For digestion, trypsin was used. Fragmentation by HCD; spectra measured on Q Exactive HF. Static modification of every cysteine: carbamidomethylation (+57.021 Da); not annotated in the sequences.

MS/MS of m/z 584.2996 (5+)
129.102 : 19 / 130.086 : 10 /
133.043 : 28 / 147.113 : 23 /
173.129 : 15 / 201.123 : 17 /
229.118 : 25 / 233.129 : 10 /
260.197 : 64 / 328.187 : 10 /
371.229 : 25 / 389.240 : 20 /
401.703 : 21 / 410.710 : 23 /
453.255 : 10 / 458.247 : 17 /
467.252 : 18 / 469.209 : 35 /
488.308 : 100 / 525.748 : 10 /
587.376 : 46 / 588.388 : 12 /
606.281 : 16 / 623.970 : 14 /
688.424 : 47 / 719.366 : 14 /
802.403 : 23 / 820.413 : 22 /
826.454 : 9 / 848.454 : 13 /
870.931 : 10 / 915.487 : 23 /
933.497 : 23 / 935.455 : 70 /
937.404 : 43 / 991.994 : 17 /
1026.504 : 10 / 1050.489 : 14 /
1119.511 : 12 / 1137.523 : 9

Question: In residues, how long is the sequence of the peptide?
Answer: 24 residues.

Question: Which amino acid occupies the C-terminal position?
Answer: Lysine (K).

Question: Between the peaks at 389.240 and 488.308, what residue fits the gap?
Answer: The residue matching the gap of 99.068 is valine (V), residue mass 99.068.

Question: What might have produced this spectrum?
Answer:
* MSLHHLTIPYFRDEELSCTVVELK - 0.99

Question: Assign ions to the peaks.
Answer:
y1 147.113
y2 260.197
y3 389.240
y4 488.308
y5 587.376
y6 688.424
y7 848.454
b5 606.281
b6 719.366
b7 820.413
b7++ 410.710
b8 933.497
b8++ 467.252
b14++ 870.931
b15++ 935.455
b15+++ 623.970
b16++ 991.994
y1-H2O 129.102
y1-NH3 130.086
y3-H2O 371.229
b7-H2O 802.403
b7-H2O++ 401.703
b8-H2O 915.487
b8-H2O++ 458.247
b17-H2O++ 1026.504
int. SL-CO 173.129
int. SL 201.123
int. VE 229.118
int. VVE 328.187
Imm-C(cam) 133.043

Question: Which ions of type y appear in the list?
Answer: y1, y2, y3, y4, y5, y6 and y7.